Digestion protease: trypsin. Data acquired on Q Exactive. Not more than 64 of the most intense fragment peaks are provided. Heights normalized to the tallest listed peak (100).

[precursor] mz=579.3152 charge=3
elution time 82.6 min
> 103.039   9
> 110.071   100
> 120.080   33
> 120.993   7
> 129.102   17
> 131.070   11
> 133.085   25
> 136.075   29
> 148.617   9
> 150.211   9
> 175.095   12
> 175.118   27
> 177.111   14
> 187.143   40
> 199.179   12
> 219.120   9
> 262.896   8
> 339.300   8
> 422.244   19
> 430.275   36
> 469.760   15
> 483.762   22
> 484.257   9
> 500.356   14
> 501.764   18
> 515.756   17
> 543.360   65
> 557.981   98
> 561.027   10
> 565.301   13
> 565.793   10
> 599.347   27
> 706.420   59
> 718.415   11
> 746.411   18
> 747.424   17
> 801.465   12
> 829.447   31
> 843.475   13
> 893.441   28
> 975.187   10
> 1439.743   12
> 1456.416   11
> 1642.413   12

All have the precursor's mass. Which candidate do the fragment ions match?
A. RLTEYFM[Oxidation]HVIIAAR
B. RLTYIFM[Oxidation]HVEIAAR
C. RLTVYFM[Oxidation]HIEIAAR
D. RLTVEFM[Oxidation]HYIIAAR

D, sequence RLTVEFM[Oxidation]HYIIAAR. Ion types: b and y; matched: 3 for A, 2 for B, 2 for C and 10 for D.

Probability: 0.99
Matched peaks: 175.12 = y1 +R; 430.28 = y4 +IAA; 543.36 = y5 +I; 706.42 = y6 +Y; 843.48 = y7 +H; 422.24 = y7 2+; 599.35 = b5; 746.41 = b6 +F; 893.44 = b7 +M[Oxidation]; 515.76 = b8 2+ +H; 829.45 = b7-CH4SO; 718.42 = a6; 557.98 = precursor-CH4SO 3+; 110.07 = imm. H; 120.08 = imm. F; 136.08 = imm. Y